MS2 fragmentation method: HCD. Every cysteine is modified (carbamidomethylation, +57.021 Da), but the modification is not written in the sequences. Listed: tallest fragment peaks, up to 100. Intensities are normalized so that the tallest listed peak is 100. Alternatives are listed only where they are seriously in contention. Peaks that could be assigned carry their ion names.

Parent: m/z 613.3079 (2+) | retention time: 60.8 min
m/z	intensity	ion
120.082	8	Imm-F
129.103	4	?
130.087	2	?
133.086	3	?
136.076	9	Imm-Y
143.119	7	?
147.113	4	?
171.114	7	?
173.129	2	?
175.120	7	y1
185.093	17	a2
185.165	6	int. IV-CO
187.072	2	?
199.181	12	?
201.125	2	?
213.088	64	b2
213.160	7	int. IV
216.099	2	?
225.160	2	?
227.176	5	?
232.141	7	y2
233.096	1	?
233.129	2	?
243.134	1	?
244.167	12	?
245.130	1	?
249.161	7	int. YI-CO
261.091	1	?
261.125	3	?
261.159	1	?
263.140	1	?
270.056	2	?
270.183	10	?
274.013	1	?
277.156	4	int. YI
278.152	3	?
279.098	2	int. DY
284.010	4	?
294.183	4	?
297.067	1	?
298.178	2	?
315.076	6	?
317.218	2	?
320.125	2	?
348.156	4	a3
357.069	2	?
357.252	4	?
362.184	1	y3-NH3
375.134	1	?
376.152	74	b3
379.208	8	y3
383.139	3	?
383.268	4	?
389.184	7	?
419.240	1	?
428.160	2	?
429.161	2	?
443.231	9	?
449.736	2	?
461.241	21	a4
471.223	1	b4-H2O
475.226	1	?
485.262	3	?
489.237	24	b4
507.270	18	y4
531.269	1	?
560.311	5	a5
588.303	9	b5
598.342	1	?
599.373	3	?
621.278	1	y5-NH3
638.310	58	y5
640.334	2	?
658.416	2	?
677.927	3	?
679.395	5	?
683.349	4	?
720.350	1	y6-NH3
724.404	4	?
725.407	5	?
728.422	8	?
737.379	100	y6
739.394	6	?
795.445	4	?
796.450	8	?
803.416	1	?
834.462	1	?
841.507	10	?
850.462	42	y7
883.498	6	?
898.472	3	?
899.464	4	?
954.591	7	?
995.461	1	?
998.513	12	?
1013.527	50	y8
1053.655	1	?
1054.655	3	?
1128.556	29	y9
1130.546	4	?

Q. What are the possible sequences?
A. PDYIVMQFGR
Certainty: confident, 99%

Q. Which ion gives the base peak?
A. You are looking at y6 at m/z 737.379, which corresponds to the last 6 residues (VMQFGR), charge 1+.

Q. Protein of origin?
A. Tubby-related protein 3 (TULP3, O75386), residues 399 to 408; the same sequence is also encoded elsewhere (other genes: 1).